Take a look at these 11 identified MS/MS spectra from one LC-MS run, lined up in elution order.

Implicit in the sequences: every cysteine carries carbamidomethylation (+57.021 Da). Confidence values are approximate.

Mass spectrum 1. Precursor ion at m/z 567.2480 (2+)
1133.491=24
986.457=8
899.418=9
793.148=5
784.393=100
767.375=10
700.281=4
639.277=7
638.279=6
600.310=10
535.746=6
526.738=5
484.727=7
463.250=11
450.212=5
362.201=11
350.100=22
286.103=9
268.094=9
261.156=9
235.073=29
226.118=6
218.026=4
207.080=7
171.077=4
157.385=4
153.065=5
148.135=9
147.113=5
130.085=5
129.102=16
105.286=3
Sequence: M[Oxidation]SDPSHTTNK
Estimated confidence: 0.99
Formula: C44H72N14O19S
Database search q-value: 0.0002
Observed mass: 1132.481 Da
Explained peaks: {"129.102": "y1-H2O", "130.085": "y1-NH3", "147.113": "y1", "171.077": "b2-CH4SO", "207.080": "a2", "235.073": "b2", "261.156": "y2", "286.103": "b3-CH4SO", "350.100": "b3", "362.201": "y3", "450.212": "y8^2", "463.250": "y4", "484.727": "y9-H2O^2", "600.310": "y5", "767.375": "y7-NH3", "784.393": "y7", "899.418": "y8", "986.457": "y9", "1133.491": "parent"}

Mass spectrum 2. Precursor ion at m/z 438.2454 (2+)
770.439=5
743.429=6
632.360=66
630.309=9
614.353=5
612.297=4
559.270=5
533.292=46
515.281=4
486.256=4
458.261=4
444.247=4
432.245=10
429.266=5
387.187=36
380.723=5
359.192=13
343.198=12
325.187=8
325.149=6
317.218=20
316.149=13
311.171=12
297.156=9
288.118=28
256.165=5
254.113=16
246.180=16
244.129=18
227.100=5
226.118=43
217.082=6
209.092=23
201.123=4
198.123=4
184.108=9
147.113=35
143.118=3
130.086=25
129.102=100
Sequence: DKVTDAVK
Estimated confidence: 0.99
Formula: C37H66N10O14
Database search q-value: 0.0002
Observed mass: 874.476 Da
Explained peaks: {"129.102": "y1-H2O", "130.086": "y1-NH3", "147.113": "y1", "201.123": "int. VT", "217.082": "int. TD", "226.118": "b2-H2O", "227.100": "b2-NH3", "244.129": "b2", "246.180": "y2", "288.118": "int. TDA", "316.149": "int. VTD", "317.218": "y3", "325.187": "b3-H2O", "343.198": "b3", "387.187": "int. VTDA", "432.245": "y4", "444.247": "b4", "515.281": "y5-H2O", "533.292": "y5", "559.270": "b5", "612.297": "b6-H2O", "614.353": "y6-H2O", "630.309": "b6", "632.360": "y6", "743.429": "y7-NH3"}

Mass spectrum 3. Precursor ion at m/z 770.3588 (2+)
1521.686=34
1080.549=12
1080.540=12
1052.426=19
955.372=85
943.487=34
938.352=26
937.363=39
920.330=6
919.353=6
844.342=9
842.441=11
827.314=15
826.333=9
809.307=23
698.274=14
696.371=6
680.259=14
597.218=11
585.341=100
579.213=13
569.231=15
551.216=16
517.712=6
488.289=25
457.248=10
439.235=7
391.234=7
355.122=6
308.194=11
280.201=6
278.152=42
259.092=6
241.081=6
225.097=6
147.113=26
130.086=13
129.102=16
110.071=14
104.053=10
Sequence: EENSHTEQPPLMK
Estimated confidence: 0.99
Formula: C64H102N18O24S
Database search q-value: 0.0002
Observed mass: 1538.703 Da
Explained peaks: {"104.053": "immonium M", "110.071": "immonium H", "129.102": "y1-H2O", "130.086": "y1-NH3", "147.113": "y1", "225.097": "int. SH", "241.081": "b2-H2O", "259.092": "b2", "278.152": "y2", "308.194": "int. PPL", "355.122": "b3-H2O", "391.234": "y3", "439.235": "int. PPLM", "488.289": "y4", "517.712": "b9-H2O^2", "579.213": "b5-H2O", "585.341": "y5", "680.259": "b6-H2O", "696.371": "y6-NH3", "698.274": "b6", "809.307": "b7-H2O", "827.314": "b7", "842.441": "y7", "937.363": "b8-H2O", "938.352": "b8-NH3", "943.487": "y8", "955.372": "b8", "1052.426": "b9", "1080.549": "y9"}

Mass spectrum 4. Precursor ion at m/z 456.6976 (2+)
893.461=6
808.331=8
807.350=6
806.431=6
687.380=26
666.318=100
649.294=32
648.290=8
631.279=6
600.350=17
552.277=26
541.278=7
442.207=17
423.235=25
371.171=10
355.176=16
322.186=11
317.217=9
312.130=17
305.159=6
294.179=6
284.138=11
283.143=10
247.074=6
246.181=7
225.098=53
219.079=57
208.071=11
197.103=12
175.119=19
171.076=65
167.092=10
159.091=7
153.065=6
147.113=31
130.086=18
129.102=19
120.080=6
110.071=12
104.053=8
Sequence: DMNETFR
Estimated confidence: 0.99
Formula: C37H57N11O14S
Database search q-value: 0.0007
Observed mass: 911.381 Da
Explained peaks: {"104.053": "immonium M", "120.080": "immonium F", "175.119": "y1", "219.079": "a2", "247.074": "b2", "305.159": "y2-NH3", "322.186": "y2", "423.235": "y3", "552.277": "y4", "649.294": "y5-NH3", "666.318": "y5"}

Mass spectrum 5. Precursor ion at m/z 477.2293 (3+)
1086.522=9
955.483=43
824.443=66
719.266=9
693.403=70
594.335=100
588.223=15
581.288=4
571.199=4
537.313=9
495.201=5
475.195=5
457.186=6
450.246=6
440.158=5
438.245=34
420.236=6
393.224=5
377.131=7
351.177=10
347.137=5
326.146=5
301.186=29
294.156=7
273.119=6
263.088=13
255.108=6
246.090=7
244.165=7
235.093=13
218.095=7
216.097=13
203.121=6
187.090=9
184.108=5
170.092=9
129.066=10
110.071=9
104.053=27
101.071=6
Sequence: AGTNMMMVGVHGPK
Estimated confidence: 0.99
Formula: C59H100N18O17S3
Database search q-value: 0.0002
Observed mass: 1428.666 Da
Explained peaks: {"101.071": "a2", "104.053": "immonium M", "110.071": "immonium H", "129.066": "b2", "216.097": "int. TN", "218.095": "int. NM-CO", "235.093": "int. MM-CO", "244.165": "y2", "246.090": "int. NM", "255.108": "int. GTN-H2O", "263.088": "int. MM", "273.119": "int. GTN", "294.156": "int. GVH", "301.186": "y3", "326.146": "b4-H2O", "347.137": "int. TNM", "351.177": "int. GVHG", "377.131": "int. NMM", "393.224": "int. VGVH", "420.236": "y4-H2O", "438.245": "y4", "457.186": "b5-H2O", "475.195": "b5", "537.313": "y5", "588.223": "b6-H2O", "594.335": "y6", "693.403": "y7", "719.266": "b7-H2O", "824.443": "y8", "955.483": "y9", "1086.522": "y10"}

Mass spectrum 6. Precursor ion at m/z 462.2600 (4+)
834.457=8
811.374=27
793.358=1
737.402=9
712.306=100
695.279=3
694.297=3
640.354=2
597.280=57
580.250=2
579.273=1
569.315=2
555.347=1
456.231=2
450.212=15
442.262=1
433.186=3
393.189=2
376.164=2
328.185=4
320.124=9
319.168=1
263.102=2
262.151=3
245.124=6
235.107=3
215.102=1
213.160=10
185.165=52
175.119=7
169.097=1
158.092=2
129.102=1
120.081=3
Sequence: KLEALQESLPPALHGSR
Estimated confidence: 0.90
Formula: C81H136N24O25
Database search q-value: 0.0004
Observed mass: 1845.011 Da
Explained peaks: {"158.092": "y1-NH3", "175.119": "y1", "245.124": "y2-NH3", "262.151": "y2", "319.168": "y3", "442.262": "b4", "456.231": "y4", "555.347": "b5", "569.315": "y5", "640.354": "y6", "737.402": "y7", "834.457": "y8"}

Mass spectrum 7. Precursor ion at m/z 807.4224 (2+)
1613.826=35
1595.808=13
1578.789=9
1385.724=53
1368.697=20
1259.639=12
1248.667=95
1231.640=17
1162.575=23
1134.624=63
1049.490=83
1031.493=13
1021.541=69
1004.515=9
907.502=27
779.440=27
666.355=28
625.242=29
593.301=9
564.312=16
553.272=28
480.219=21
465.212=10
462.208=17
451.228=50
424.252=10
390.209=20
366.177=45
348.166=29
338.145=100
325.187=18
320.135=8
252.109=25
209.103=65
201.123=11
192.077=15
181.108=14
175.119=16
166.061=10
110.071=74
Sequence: EVHNLNQLLYSQR
Estimated confidence: 0.99
Formula: C70H112N22O22
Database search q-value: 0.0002
Observed mass: 1612.830 Da
Explained peaks: {"110.071": "immonium H", "175.119": "y1", "201.123": "a2", "252.109": "int. HN", "348.166": "b3-H2O", "366.177": "b3", "390.209": "y3", "462.208": "b4-H2O", "480.219": "b4", "553.272": "y4", "593.301": "b5", "666.355": "y5", "779.440": "y6", "907.502": "y7", "1004.515": "y8-NH3", "1021.541": "y8", "1134.624": "y9", "1231.640": "y10-NH3", "1248.667": "y10", "1368.697": "y11-NH3", "1385.724": "y11", "1613.826": "parent"}

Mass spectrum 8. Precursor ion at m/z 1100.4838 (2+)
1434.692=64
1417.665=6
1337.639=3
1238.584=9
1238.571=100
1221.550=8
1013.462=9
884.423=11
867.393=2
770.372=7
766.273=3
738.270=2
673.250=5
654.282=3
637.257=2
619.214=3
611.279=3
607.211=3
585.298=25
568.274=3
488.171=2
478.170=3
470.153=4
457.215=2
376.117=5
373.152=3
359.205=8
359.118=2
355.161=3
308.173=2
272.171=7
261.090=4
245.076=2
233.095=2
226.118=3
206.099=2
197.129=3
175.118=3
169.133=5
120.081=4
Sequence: MEDEGGFPVPQENGQPESPR
Estimated confidence: 0.99
Formula: C92H138N26O35S
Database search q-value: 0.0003
Observed mass: 2198.953 Da
Explained peaks: {"120.081": "immonium F", "169.133": "int. PV-CO", "175.118": "y1", "197.129": "int. PV", "226.118": "int. PQ", "233.095": "a2", "245.076": "int. ED", "261.090": "b2", "272.171": "y2", "355.161": "int. PQE", "359.118": "int. DEGG", "359.205": "y3", "376.117": "b3", "568.274": "y5-NH3", "585.298": "y5", "611.279": "y11-NH3^2", "654.282": "int. PQENGQ", "738.270": "a7", "766.273": "b7", "770.372": "y7", "867.393": "y8-NH3", "884.423": "y8", "1013.462": "y9", "1221.550": "y11-NH3", "1238.571": "y11", "1337.639": "y12", "1417.665": "y13-NH3", "1434.692": "y13"}

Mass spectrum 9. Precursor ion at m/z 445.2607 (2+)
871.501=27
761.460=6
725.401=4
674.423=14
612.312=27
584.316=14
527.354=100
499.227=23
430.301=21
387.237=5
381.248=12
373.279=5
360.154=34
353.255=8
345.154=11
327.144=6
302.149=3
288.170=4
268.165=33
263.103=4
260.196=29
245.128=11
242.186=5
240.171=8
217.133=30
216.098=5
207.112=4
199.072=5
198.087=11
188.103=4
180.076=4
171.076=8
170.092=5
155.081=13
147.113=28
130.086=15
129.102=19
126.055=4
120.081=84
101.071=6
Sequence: QSFPGILK
Estimated confidence: 0.99
Formula: C42H68N10O11
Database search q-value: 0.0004
Observed mass: 888.507 Da
Explained peaks: {"101.071": "a1", "120.081": "immonium F", "129.102": "y1-H2O", "130.086": "y1-NH3", "147.113": "y1", "155.081": "int. PG", "188.103": "a2", "198.087": "b2-H2O", "199.072": "b2-NH3", "216.098": "b2", "217.133": "int. FP-CO", "242.186": "y2-H2O", "245.128": "int. FP", "260.196": "y2", "268.165": "int. PGI", "302.149": "int. FPG", "345.154": "b3-H2O", "373.279": "y3", "381.248": "int. PGIL", "430.301": "y4", "499.227": "b5-H2O", "527.354": "y5", "612.312": "b6-H2O", "674.423": "y6", "725.401": "b7-H2O", "761.460": "y7"}

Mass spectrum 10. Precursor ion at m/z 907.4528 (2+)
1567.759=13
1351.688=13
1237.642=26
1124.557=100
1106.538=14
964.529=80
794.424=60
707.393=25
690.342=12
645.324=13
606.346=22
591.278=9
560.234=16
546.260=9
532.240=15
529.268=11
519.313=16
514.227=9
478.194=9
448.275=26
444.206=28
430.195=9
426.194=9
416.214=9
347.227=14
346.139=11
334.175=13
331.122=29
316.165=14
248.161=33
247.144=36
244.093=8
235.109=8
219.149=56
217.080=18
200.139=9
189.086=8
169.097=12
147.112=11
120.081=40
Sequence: VFSENLCGLSTSATVTK
Estimated confidence: 0.99
Formula: C77H128N20O28S
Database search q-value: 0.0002
Observed mass: 1812.891 Da
Explained peaks: {"120.081": "immonium F", "147.112": "y1", "189.086": "int. ST", "217.080": "int. SE", "219.149": "a2", "235.109": "int. FS", "244.093": "int. EN", "247.144": "b2", "248.161": "y2", "316.165": "b3-H2O", "331.122": "int. SEN", "334.175": "b3", "347.227": "y3", "444.206": "int. SENL", "448.275": "y4", "478.194": "int. FSEN", "519.313": "y5", "560.234": "b5-NH3", "606.346": "y6", "690.342": "b6", "707.393": "y7", "794.424": "y8", "964.529": "y10", "1106.538": "y11-H2O", "1124.557": "y11", "1237.642": "y12", "1351.688": "y13", "1567.759": "y15"}

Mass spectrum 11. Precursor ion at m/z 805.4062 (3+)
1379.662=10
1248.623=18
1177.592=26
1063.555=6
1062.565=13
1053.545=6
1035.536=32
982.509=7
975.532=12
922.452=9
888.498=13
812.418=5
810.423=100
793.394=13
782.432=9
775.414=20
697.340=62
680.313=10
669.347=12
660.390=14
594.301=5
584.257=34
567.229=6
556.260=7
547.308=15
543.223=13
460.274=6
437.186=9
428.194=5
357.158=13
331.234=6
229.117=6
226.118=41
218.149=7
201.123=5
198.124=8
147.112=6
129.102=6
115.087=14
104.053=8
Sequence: NGQHFIIPQMADSSLDLSELAK
Estimated confidence: 0.99
Formula: C105H168N28O35S
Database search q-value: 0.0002
Observed mass: 2413.197 Da
Explained peaks: {"104.053": "immonium M", "129.102": "y1-H2O", "147.112": "y1", "198.124": "int. PQ-CO", "201.123": "y2-NH3", "218.149": "y2", "226.118": "int. PQ", "229.117": "int. LD", "331.234": "y3", "357.158": "int. PQM", "428.194": "int. PQMA", "437.186": "b4", "460.274": "y4", "543.223": "int. PQMAD", "547.308": "y5", "556.260": "a5", "567.229": "b5-NH3", "584.257": "b5", "660.390": "y6", "669.347": "a6", "680.313": "b6-NH3", "697.340": "b6", "775.414": "y7", "782.432": "a7", "793.394": "b7-NH3", "810.423": "b7", "888.498": "y8", "975.532": "y9", "1035.536": "b9", "1062.565": "y10", "1177.592": "y11", "1248.623": "y12", "1379.662": "y13"}

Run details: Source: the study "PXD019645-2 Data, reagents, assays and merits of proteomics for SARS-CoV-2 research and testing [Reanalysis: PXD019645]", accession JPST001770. Protease used: trypsin. Run on Orbitrap Fusion Lumos.